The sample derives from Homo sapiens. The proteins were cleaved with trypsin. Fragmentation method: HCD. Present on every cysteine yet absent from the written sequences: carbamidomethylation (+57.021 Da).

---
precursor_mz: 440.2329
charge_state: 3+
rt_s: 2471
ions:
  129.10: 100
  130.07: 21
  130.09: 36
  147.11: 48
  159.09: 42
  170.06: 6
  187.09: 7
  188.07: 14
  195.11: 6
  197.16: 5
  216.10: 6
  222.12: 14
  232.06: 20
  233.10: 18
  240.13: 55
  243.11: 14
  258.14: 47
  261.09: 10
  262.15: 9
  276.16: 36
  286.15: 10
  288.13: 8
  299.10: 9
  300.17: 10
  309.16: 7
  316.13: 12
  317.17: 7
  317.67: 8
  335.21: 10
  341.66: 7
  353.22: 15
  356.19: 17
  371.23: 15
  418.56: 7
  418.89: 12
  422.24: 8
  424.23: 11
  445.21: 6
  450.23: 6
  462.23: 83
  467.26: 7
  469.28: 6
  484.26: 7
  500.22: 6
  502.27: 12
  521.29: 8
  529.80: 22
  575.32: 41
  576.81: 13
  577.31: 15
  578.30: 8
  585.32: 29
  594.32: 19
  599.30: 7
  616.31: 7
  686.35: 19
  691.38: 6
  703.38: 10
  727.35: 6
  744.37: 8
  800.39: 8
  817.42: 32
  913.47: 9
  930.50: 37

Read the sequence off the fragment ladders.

The neutral mass calculated from the precursor m/z 440.2329 and charge 3+ is 1317.677 Da.

Here is the y series, read from the C-terminus and starting from water plus a proton (19.018):
y1 147.11: +128.09 = K
y2 276.16: +129.05 = E
y3 462.23: +186.07 = W
y4 575.32: +113.09 = L/I
y5 703.38: +128.06 = Q
y6 817.42: +114.04 = N
y7 930.50: +113.08 = L/I
From: last y ion; to: whole peptide (MH+); difference: 388.18 = an unread stretch

We read the b series from the N-terminus, starting from a proton (1.007):
b2 261.09: +260.08 = a gap that fits E + M (order open)
b4 502.27: +241.18 = a gap that fits K + L/I (order open)
b5 616.31: +114.04 = N
b6 744.37: +128.06 = Q

From b 261.09, y 930.50 and the neutral mass: 128.10 = K

These singly charged ions give only part of the sequence: <260.08>KLNQLWEK. L is written for L/I.

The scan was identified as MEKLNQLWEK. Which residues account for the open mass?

260.08 Da is ME, whose residues add up to 260.083.
Calculated mass 1317.675 Da; observed 1317.677 Da.

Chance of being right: 0.99
Matched peaks: 129.10: y1-H2O, 130.09: y1-NH3, 147.11: y1, 159.09: imm W, 233.10: a2, 243.11: int NQ, 258.14: y2-H2O, 261.09: b2, 276.16: y2, 288.13: int WE-CO, 300.17: int LW, 316.13: int WE, 353.22: int EKL-H2O, 356.19: int LNQ, 371.23: int EKL, 445.21: y3-NH3, 462.23: y3, 469.28: int LNQL, 484.26: b4-H2O, 502.27: b4, 521.29: y8-NH3²⁺, 529.80: y8²⁺, 575.32: y4, 585.32: y9-H2O²⁺, 594.32: y9²⁺, 616.31: b5, 686.35: y5-NH3, 703.38: y5, 727.35: b6-NH3, 744.37: b6, 800.39: y6-NH3, 817.42: y6, 913.47: y7-NH3, 930.50: y7